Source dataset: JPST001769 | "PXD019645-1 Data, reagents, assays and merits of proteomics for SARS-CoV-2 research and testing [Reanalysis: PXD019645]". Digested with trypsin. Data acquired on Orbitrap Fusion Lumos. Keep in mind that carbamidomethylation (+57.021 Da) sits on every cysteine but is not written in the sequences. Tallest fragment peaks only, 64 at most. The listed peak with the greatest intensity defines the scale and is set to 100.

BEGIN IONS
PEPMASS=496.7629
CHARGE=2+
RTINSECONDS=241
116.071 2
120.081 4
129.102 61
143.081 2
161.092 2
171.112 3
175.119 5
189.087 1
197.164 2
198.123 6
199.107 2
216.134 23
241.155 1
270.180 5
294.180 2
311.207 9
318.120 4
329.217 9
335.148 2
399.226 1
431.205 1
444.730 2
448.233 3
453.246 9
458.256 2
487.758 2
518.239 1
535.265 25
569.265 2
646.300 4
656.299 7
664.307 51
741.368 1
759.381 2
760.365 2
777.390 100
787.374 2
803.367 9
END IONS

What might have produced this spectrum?
SKLESLCR - confident

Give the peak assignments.
175.12 [y1+], 198.12 [b2-H2O+], 199.11 [b2-NH3+], 216.13 [b2+], 311.21 [b3-H2O+], 318.12 [y2-NH3+], 329.22 [b3+], 335.15 [y2+], 431.21 [y3-NH3+], 444.73 [y7-NH3++], 448.23 [y3+], 453.25 [y7++], 458.26 [b4+], 487.76 [precursor-H2O++], 518.24 [y4-NH3+], 535.27 [y4+], 646.30 [y5-H2O+], 664.31 [y5+], 759.38 [y6-H2O+], 760.37 [y6-NH3+], 777.39 [y6+]

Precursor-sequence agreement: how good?
Against the calculated m/z of 496.7633, the error is -0.8 ppm.

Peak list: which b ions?
b2, b3 and b4.